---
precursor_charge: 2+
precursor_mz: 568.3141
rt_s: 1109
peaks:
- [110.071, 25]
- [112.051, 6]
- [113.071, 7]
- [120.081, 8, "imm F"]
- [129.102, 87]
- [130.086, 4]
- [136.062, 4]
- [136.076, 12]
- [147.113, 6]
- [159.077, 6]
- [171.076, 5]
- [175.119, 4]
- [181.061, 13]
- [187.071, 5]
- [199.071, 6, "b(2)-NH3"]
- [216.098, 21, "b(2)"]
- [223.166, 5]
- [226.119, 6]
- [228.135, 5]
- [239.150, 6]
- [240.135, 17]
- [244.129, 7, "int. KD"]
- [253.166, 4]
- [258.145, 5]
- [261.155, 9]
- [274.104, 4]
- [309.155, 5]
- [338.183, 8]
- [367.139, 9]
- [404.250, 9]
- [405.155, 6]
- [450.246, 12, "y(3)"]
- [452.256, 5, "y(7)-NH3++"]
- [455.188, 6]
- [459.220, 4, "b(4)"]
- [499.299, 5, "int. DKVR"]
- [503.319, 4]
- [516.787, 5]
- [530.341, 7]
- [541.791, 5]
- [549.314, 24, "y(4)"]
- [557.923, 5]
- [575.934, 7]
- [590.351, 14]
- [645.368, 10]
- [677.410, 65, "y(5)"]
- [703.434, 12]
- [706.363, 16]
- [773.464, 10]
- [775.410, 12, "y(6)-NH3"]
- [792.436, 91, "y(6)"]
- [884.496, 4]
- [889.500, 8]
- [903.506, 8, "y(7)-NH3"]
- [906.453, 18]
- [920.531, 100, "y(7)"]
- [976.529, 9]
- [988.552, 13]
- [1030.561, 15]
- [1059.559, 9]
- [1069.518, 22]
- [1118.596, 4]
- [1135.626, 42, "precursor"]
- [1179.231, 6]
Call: SQKDKVRQF
Posterior probability: 99%
Not ruled out: -
Chemical formula: C49H82N16O15
Theoretical neutral mass: 1134.6146 Da
Mass error: -0.8 ppm
Bonds covered: 5 of 8
Order not fixed by the main ion series: S1-Q2, R7-F9
Probable second peptide in the scan: GTSGELSVKEK [z=2] - 147.113 [y(1)]; 159.077 [b(2)]; 404.250 [y(3)]; 503.319 [y(4)]; 590.351 [y(5)]; 703.434 [y(6)]; 889.500 [y(8)]; 976.529 [y(9)]

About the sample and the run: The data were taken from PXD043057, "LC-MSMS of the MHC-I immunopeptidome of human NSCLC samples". Sample species: Homo sapiens. Recorded for this sample: material: lung tumor tissue; clinical group: non-small cell lung carcinoma; extract: MHC class I immunoprecipitation (W6/32), eluted peptides. Peptides analyzed as is, no protease digest. Spectra from orbitrap.